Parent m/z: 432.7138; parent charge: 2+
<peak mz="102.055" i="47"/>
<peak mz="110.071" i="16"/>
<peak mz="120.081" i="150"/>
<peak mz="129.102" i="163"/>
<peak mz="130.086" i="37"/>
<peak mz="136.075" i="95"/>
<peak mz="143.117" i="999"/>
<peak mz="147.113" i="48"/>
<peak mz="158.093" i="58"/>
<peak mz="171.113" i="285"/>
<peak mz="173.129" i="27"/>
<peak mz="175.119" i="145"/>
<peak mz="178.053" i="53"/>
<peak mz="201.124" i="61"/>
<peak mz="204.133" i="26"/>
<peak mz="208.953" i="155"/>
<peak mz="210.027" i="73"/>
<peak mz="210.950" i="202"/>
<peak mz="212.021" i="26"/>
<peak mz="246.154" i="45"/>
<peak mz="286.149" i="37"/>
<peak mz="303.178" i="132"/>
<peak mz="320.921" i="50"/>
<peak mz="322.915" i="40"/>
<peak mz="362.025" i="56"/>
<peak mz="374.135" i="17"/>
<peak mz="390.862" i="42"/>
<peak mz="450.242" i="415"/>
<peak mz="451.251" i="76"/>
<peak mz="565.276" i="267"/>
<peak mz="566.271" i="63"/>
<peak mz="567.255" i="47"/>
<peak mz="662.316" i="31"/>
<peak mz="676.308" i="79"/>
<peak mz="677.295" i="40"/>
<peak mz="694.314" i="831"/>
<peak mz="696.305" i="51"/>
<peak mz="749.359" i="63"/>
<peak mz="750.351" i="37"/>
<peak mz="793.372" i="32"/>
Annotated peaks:
175.119: y1
246.154: y2
303.178: y3
450.242: y4
565.276: y5
694.314: y6
793.372: y7
171.113: b2
158.093: y1-NH3
286.149: y3-NH3
676.308: y6-H2O
677.295: y6-NH3
143.117: a2
102.055: immonium E
120.081: immonium F
Proposed peptide: AVEDFGAR
Probability: 99%
Modifications: none; Precursor error: -0.8 ppm; Intensity explained: 70%; Backbone bonds with an ion: 7 of 7; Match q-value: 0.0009; Source protein: Leucine dehydrogenase (yqiT, P54531); Residues: 212-219; Protein's organism: Bacillus subtilis; Measured neutral mass: 863.413 Da

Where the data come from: Taxonomy: Bacillus subtilis. Sample details: strain: NCIB3610. Digestion protease: trypsin. Instrument for these spectra: Q Exactive.